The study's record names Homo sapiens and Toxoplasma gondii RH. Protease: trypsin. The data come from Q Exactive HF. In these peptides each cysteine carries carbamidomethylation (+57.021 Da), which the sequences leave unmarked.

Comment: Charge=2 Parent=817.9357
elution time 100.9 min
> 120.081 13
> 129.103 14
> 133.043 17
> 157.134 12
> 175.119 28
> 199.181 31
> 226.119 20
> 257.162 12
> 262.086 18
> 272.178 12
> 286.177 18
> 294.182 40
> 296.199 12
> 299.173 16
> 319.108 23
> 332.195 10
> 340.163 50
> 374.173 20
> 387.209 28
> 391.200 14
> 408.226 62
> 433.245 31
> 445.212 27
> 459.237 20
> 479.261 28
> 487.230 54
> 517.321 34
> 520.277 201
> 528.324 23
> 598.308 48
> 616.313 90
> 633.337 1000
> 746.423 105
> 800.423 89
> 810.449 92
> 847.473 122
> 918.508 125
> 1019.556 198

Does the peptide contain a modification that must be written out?
No reportable modification.

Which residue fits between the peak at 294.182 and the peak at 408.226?
For a gap of 114.044, the match is asparagine (N), with residue mass 114.043.

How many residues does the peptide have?
The peptide is 15 residues long.

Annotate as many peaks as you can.
imm(F) = 120.08 | y1-H2O = 129.10 | imm(C(cam)) = 133.04 | a2 = 199.18 | int PQ = 226.12 | int CT = 262.09 | int ATI = 286.18 | y2 = 294.18 | int CTG = 319.11 | int PQN = 340.16 | b3 = 387.21 | y3-NH3 = 391.20 | y3 = 408.23 | int PQNF = 487.23 | b6-H2O = 598.31 | b6 = 616.31 | y5 = 633.34 | y6 = 746.42 | y7 = 847.47 | y8 = 918.51 | y9 = 1019.56

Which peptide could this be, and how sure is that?
LLCTGATATIPQNFK
How sure: almost certain, 99%

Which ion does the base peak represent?
Assignment for m/z 633.337: y5, i.e. the last 5 residues (PQNFK), charge 1+.

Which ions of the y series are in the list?
y2, y3, y5, y6, y7, y8 and y9.

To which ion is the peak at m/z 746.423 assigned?
That peak, m/z 746.423, is y6: the last 6 residues (IPQNFK), charge 1+.